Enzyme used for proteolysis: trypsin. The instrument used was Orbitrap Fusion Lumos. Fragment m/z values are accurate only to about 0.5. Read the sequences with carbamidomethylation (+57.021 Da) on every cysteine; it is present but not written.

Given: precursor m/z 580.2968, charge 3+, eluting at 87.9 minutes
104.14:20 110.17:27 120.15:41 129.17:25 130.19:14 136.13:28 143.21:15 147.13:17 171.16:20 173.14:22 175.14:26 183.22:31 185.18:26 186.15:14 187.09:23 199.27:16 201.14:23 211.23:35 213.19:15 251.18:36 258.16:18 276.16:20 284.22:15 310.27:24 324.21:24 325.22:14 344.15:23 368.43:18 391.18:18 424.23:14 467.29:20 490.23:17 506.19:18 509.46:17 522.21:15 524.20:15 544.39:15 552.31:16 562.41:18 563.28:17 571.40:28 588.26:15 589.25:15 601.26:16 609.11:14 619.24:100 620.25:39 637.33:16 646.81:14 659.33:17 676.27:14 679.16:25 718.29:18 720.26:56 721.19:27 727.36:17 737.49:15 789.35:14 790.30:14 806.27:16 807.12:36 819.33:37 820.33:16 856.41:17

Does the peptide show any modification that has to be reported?
No, there is none to report.

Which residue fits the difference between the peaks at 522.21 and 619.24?
Delta = 97.03; match: proline (P) (residue mass 97.05).

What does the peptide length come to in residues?
The peptide has 16 residues.

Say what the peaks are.
y1+ +K (147.13) | y2+ +E (276.16) | y3+ +D (391.18) | y4+ +M (522.21) | y5+ +P (619.24) | y6+ +T (720.26) | y7+ +V (819.33) | b5+ (524.20) | b6+ +I (637.33) | b8+ +VA (807.12) | b5-H2O+ (506.19) | b7-H2O+ (718.29) | a2+ (251.18) | imm(F) (120.15) | y5+ isotope (620.25) | y6+ isotope (721.19) | y7+ isotope (820.33)

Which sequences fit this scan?
MFTGSIVALVTPMDEK
Certainty: confident, 99%
Not ruled out: -

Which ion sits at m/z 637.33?
The peak at m/z 637.33 is the ion b6+, which here means the first 6 residues (MFTGSI), charge 1+.

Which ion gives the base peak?
mz=619.24; ion=y5+; description=the last 5 residues (PMDEK), charge 1+

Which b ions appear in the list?
b5, b6 and b8.